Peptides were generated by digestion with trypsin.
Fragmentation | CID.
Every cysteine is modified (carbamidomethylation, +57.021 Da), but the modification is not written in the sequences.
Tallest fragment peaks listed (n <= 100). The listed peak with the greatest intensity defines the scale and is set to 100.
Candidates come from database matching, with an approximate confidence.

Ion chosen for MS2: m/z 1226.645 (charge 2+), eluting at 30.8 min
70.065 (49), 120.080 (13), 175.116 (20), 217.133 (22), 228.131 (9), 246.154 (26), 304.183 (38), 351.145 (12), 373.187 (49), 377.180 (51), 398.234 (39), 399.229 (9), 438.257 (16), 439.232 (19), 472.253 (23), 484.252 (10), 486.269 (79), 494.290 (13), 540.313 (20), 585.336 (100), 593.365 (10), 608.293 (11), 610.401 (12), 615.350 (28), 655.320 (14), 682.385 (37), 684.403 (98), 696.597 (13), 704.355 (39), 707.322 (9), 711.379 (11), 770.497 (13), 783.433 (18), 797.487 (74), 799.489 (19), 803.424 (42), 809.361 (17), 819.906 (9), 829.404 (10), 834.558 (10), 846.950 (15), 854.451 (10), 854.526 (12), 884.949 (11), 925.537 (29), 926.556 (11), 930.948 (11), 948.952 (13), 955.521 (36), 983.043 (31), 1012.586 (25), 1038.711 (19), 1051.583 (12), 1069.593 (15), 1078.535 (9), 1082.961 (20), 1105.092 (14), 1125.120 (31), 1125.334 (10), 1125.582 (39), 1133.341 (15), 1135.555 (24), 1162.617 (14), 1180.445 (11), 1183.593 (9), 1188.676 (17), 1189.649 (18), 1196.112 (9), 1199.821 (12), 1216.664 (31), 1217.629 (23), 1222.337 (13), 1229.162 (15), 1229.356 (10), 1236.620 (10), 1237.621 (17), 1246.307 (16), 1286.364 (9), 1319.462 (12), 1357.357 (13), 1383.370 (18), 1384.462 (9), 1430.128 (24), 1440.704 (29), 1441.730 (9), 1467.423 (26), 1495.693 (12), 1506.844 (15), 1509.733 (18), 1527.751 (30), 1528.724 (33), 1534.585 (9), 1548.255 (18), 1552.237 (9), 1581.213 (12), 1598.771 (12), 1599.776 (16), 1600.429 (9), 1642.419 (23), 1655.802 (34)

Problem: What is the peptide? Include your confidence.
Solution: PFQLVVLGASGFTGQFVTEEVAR 99%

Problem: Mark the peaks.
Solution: {"585.336": "b5", "684.403": "b6", "486.269": "b4", "797.487": "b7", "70.065": "imm(P)", "373.187": "b3", "803.424": "y7", "704.355": "y6", "1655.802": "y16", "1216.664": "b12", "1527.751": "y14", "925.537": "b9", "1440.704": "y13", "246.154": "y2", "1012.586": "b10", "1135.555": "y10", "1217.629": "prec-H2O++", "217.133": "a2", "175.116": "y1", "1509.733": "y14-H2O", "1188.676": "a12", "1599.776": "y15 iso1", "1069.593": "b11", "120.080": "imm(F)", "1051.583": "b11-H2O", "1598.771": "y15", "854.526": "b8", "884.949": "y17++", "1236.620": "y11", "819.906": "y16-NH3++", "1078.535": "y9"}

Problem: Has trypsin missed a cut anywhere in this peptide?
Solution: It has none.

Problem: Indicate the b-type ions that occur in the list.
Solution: b3, b4, b5, b6, b7, b8, b9, b10, b11 and b12.

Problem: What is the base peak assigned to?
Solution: The peak at m/z 585.336 is the ion b5, which here means the first 5 residues (PFQLV), charge 1+.